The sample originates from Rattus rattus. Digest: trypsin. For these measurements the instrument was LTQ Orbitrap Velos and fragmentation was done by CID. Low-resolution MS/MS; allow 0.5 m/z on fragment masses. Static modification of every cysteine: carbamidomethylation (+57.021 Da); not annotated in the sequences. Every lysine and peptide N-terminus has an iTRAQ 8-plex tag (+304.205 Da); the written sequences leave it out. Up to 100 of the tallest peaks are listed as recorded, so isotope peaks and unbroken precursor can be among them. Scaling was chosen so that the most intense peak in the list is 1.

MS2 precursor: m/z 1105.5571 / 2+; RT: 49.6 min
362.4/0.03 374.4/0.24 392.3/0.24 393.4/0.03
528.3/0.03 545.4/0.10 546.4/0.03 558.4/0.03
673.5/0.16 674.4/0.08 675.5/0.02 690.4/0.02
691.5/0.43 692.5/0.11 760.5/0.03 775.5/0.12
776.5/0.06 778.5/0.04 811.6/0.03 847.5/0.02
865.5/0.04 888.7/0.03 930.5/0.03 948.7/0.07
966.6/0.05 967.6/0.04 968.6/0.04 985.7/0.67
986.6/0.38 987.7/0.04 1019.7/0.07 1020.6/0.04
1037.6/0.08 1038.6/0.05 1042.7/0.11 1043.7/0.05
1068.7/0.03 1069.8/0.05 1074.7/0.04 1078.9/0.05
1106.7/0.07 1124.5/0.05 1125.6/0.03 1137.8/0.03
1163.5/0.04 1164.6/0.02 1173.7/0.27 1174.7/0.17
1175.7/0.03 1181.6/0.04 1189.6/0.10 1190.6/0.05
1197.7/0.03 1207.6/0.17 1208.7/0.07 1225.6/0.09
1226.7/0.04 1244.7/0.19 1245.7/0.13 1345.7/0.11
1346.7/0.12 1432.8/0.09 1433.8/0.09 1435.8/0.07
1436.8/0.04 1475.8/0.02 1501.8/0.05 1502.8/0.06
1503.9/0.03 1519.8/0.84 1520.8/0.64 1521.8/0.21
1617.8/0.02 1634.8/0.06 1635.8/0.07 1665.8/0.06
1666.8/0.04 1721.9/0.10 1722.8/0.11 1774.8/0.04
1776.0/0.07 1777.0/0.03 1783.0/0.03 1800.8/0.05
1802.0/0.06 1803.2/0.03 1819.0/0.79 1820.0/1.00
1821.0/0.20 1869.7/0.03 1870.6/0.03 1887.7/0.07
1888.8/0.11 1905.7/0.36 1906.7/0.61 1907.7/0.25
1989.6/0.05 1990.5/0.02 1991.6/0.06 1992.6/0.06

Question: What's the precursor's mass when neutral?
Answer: Neutral mass: 2209.100 Da; formula: (m/z − 1.00728) × 2.

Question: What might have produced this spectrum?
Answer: SPSDSSTASTPITEQIER, 99%

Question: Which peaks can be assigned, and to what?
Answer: 392.3 b1, 393.4 b1 iso1, 528.3 y4-NH3, 545.4 y4, 546.4 y4 iso1, 558.4 b3-H2O, 673.5 b4-H2O, 674.4 y5, 675.5 y5 iso1, 691.5 b4, 692.5 b4 iso1, 775.5 y6, 776.5 y6 iso1, 778.5 b5, 847.5 b6-H2O, 865.5 b6, 888.7 y7, 948.7 b7-H2O, 966.6 b7, 985.7 y8, 986.6 y8 iso1, 1019.7 b8-H2O, 1020.6 b8-H2O iso1, 1037.6 b8, 1038.6 b8 iso1, 1068.7 y9-H2O, 1124.5 b9, 1125.6 b9 iso1, 1173.7 y10, 1174.7 y10 iso1, 1197.7 a10, 1207.6 b10-H2O, 1208.7 b10-H2O iso1, 1225.6 b10, 1244.7 y11, 1245.7 y11 iso1, 1345.7 y12, 1432.8 y13, 1433.8 y13 iso1, 1435.8 b12, 1436.8 b12 iso1, 1501.8 y14-H2O, 1502.8 y14-NH3, 1503.9 y14-NH3 iso1, 1519.8 y14, 1520.8 y14 iso1, 1617.8 y15-NH3, 1634.8 y15, 1635.8 y15 iso1, 1665.8 b14, 1666.8 b14 iso1, 1721.9 y16, 1722.8 y16 iso1, 1776.0 b15-H2O, 1819.0 y17, 1820.0 y17 iso1